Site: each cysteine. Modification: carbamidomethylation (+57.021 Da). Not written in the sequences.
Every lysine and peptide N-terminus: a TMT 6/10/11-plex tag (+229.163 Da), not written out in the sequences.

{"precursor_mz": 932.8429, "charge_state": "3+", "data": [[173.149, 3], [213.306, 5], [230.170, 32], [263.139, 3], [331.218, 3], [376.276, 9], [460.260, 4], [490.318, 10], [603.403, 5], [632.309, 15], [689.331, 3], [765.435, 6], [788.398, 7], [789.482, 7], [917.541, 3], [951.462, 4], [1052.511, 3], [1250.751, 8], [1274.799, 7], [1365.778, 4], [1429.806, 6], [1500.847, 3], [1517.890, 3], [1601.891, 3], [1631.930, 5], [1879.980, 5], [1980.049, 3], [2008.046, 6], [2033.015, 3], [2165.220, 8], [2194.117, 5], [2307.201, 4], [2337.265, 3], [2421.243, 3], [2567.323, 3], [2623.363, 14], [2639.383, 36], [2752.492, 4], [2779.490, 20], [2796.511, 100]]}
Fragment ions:
- 230.170: whole tag
- 331.218: b1+
- 376.276: y1+
- 460.260: b2+
- 490.318: y2+
- 603.403: y3+
- 632.309: b4+
- 689.331: b5+
- 788.398: b6+
- 789.482: y4+
- 917.541: y5+
- 951.462: b7+
- 1052.511: b8+
- 1274.799: y6+
- 1500.847: y8-NH3+
- 1517.890: y8+
- 1631.930: y9+
- 1879.980: b13+
- 1980.049: a14+
- 2008.046: b14+
- 2165.220: y14+
- 2194.117: b15+
- 2307.201: b16+
- 2337.265: y16+
- 2421.243: b17+
- 2796.511: precursor+
Peptide matches:
#1 TEGDGVYTLNNEKQWINK | 99%
Modified residues: only the fixed ones
Monoisotopic mass: 2795.5062 Da
Error: +0.2 ppm
Cleavages seen: 15 of 17
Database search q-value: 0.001
Protein: Haptoglobin (HP, P00738)
Position in protein: 119-136
Order taken from the database: G3-D4, N11-E12

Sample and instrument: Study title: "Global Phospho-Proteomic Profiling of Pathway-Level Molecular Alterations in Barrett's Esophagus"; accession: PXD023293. Biological source: Homo sapiens. Sample conditions: material: esophageal biopsy; multiplexed: Barrett's esophagus, paired adjacent normal and non-Barrett's control biopsies. The digesting enzyme was trypsin. Data acquired on Q Exactive HF-X. Note that fragments of known charge are reported as if singly charged.